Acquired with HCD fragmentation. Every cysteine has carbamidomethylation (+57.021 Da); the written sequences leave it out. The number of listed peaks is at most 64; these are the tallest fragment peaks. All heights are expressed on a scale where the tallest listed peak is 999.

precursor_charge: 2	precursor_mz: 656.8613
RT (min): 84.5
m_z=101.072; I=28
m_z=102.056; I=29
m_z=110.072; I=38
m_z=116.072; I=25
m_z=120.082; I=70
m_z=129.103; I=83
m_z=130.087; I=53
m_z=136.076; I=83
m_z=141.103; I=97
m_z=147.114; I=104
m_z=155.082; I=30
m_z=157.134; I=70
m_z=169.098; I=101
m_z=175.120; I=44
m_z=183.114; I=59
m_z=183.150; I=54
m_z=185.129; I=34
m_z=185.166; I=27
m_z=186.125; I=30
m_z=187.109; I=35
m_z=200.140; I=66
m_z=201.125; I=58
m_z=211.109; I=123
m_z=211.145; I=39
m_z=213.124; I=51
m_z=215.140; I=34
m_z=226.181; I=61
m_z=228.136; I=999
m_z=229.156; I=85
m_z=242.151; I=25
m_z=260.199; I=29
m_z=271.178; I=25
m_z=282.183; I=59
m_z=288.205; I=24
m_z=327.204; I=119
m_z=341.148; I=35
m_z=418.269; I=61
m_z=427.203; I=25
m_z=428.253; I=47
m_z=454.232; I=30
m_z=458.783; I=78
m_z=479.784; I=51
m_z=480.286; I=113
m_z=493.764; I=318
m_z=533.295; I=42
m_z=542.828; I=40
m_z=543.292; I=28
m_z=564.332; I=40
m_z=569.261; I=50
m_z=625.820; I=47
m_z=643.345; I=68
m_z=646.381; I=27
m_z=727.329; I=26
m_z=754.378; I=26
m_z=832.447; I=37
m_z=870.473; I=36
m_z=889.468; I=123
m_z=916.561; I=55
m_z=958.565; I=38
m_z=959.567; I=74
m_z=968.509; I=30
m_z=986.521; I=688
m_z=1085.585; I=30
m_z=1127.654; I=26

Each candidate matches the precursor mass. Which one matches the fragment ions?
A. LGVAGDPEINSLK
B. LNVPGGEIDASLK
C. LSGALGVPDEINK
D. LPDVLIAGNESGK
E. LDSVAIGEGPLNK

B = LNVPGGEIDASLK. Matched ions (b and y): 2 for A, 12 for B, 2 for C, 2 for D and 1 for E.

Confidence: 0.99
Identified fragments: y1 at 147.114; y2 at 260.199; y4 at 418.269; y5 at 533.295; y6 at 646.381; y8 at 832.447; y9 at 889.468; y10 at 986.521; y10++ at 493.764; y11 at 1085.585; b2 at 228.136; b3 at 327.204; y1-H2O at 129.103; y1-NH3 at 130.087; y10-H2O at 968.509; b2-NH3 at 211.109; a2 at 200.140; int PG at 155.082; int SL-H2O at 183.114; int SL at 201.125; int PGGE at 341.148; int PGGEI at 454.232; int PGGEID at 569.261; Imm-E at 102.056